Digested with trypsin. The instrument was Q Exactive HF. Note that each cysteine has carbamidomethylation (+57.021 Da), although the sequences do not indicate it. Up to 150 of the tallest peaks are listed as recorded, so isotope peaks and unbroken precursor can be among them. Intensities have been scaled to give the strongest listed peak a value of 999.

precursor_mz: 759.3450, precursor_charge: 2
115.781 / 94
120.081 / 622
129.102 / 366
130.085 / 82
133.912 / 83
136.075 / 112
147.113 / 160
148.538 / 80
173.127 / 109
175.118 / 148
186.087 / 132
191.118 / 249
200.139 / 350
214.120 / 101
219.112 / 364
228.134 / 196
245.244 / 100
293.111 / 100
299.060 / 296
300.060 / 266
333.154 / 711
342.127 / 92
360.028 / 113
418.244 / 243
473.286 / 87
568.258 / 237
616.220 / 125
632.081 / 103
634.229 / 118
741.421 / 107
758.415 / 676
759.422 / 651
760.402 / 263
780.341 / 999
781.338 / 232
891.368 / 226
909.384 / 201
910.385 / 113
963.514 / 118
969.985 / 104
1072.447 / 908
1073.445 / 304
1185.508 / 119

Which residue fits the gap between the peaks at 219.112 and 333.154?
Gap: 114.042 | Match: asparagine (N) | Residue mass: 114.043

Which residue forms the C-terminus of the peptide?
K, that is, lysine.

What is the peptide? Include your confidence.
FANIYEPDEYEK
Posterior probability: 0.99
Alternative assignments: none in contention

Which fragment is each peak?
imm F: 120.081
y1-H2O: 129.102
y1-NH3: 130.085
imm Y: 136.075
y1: 147.113
AN internal: 186.087
a2: 191.118
NI-CO internal: 200.139
b2: 219.112
NI internal: 228.134
YE internal: 293.111
b3: 333.154
EPD internal: 342.127
y4: 568.258
PDEYE internal: 634.229
y6: 780.341
y6 iso1: 781.338
y7-H2O: 891.368
y7: 909.384
y7 iso1: 910.385
y8: 1072.447
y8 iso1: 1073.445
y9: 1185.508

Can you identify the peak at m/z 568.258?
The ion at m/z 568.258 is y4, corresponding to the last 4 residues (EYEK), charge 1+.

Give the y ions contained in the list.
y1, y4, y6, y7, y8 and y9.

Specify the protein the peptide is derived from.
NAD-dependent epimerase/dehydratase (BATR1942_02400, A0ABN3Z690), residues 189 to 200.